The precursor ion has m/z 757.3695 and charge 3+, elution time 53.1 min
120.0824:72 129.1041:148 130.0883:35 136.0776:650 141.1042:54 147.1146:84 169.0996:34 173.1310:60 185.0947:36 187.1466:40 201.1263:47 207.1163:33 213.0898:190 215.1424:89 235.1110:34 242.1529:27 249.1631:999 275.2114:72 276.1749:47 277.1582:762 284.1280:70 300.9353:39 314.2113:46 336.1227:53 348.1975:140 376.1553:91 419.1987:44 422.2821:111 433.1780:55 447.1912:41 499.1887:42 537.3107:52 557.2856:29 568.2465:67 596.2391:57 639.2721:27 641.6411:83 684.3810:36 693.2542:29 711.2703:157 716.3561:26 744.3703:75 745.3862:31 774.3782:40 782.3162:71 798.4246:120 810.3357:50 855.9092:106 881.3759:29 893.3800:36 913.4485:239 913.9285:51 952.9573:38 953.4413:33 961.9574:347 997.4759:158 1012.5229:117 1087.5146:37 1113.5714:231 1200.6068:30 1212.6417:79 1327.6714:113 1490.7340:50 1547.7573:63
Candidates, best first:
1) LYAPDYGYDVTVDNFDFKK - almost certain, 99%
Modified residues: none; Formula: C107H148N22O33; Calculated mass: 2269.0579 Da; Intensity explained: 88%; Bond coverage: 16 of 18; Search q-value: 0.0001; Protein: Glutathione reductase (gorA, A0AAW9JQB9); Observed mass: 2269.087 Da
Annotation:
mz,ion
120.0824,immonium F
129.1041,y1-H2O
130.0883,y1-NH3
136.0776,immonium Y
141.1042,int(AP-CO)
147.1146,y1
169.0996,int(AP)
173.1310,int(VT-CO)
185.0947,int(PD-CO)
201.1263,int(VT)
207.1163,int(YA-CO)
213.0898,int(PD)
235.1110,int(YA)
249.1631,a2
275.2114,y2
276.1749,int(FK)
277.1582,b2
284.1280,int(APD)
336.1227,int(DYG)
348.1975,b3
376.1553,int(PDY)
422.2821,y3
433.1780,int(PDYG)
447.1912,int(YAPD)
499.1887,int(DYGY)
537.3107,y4
557.2856,y9 2+
596.2391,int(PDYGY)
641.6411,y16 3+
684.3810,y5
711.2703,int(PDYGYD)
774.3782,y13 2+
798.4246,y6
855.9092,y14 2+
913.4485,y7
952.9573,y16-H2O 2+
953.4413,y16-NH3 2+
961.9574,y16 2+
997.4759,y17 2+
1012.5229,y8
1113.5714,y9
1212.6417,y10
1327.6714,y11
1490.7340,y12
1547.7573,y13

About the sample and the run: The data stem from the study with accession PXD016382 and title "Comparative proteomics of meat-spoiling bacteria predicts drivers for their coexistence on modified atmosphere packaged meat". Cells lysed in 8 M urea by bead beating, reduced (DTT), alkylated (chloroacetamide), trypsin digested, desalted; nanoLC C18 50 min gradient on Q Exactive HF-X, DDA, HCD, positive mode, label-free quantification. Sample details: material: bacterial cells; medium: meat simulation medium; time: exponential growth phase. The enzyme used for digestion was trypsin. Instrument used: Q Exactive HF-X. Fragmentation used: HCD.